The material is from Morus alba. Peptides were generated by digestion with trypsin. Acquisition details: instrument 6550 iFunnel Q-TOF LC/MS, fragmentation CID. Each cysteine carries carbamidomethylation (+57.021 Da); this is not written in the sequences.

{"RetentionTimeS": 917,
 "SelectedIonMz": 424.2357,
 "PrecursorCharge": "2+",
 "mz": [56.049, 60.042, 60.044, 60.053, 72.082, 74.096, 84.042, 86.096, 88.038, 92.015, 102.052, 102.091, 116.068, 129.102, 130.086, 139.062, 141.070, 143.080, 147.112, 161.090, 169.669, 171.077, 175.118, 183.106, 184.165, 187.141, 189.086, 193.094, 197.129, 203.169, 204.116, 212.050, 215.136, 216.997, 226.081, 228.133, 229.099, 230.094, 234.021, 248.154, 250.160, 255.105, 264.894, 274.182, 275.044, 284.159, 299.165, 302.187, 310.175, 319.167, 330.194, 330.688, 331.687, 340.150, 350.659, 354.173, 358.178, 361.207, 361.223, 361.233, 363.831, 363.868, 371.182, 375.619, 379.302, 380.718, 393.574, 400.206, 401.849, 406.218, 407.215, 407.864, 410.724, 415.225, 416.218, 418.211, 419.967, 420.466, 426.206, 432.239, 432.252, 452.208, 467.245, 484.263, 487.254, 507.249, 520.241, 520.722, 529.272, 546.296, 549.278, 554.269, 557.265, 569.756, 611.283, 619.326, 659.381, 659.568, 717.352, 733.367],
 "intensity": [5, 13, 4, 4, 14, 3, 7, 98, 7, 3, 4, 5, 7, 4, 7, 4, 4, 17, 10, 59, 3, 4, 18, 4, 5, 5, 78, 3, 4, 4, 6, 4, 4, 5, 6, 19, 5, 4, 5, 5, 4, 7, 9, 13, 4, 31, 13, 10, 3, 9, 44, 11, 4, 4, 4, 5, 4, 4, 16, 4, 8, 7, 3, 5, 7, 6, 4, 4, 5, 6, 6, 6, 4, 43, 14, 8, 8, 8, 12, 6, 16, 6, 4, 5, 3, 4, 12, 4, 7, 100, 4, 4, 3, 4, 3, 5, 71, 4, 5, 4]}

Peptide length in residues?
It has 8 residues.

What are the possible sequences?
STINASVR, probability 0.99

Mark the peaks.
60.044,a1
72.082,Imm-V
86.096,Imm-L/I
161.090,a2
171.077,b2-H2O
175.118,y1
189.086,b2
228.133,int. IN
284.159,b3-H2O
330.194,y6²⁺
361.223,y3
380.718,y7²⁺
415.225,p-H2O²⁺
416.218,b4
432.252,y4
487.254,b5
529.272,y5-NH3
546.296,y5
557.265,b6-NH3
659.381,y6

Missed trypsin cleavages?
None.